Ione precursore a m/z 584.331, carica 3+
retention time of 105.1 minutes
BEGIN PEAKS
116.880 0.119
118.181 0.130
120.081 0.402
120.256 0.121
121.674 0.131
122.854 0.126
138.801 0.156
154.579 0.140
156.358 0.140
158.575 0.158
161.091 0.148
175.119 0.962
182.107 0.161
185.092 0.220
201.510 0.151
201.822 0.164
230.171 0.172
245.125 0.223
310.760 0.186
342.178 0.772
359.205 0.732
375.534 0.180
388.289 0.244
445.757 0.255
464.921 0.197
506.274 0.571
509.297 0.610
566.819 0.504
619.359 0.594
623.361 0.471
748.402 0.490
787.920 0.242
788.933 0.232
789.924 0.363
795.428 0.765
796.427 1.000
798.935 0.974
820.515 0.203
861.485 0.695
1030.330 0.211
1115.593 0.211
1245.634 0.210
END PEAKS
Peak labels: 175.12 y1, 342.18 y3-NH3, 359.21 y3, 861.49 y7, 509.30 y8^2+, 619.36 y5, 506.27 y4, 566.82 b7^2+, 748.40 y6, 623.36 b8^2+, 120.08 imm(F), 445.76 b5^2+, 788.93 b11^2+, 245.13 y2-NH3, 185.09 internal-PS
Suggested sequence: (ac)-SGK(tmtpro)DRIEIFPSR
Confidence in the match: high
Share of listed intensity explained: 52%
Cleavages seen: 7 of 11
From protein: V-type proton ATPase subunit D (Atp6v1d, P57746)
Protein positions: 2-13
Taxon: Mus musculus
Measured neutral mass: 1749.971 Da
Residues whose order the peaks leave open: S1-D4, P10-S11

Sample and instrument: Taxonomy: Mus musculus. Recorded for this sample: strain: Ts65Dn x B6C3F1 offspring; material: cerebral cortex synaptic fraction; extract: Triton-insoluble synaptic fraction. Protein digestion was performed with trypsin. Measured on Orbitrap Fusion.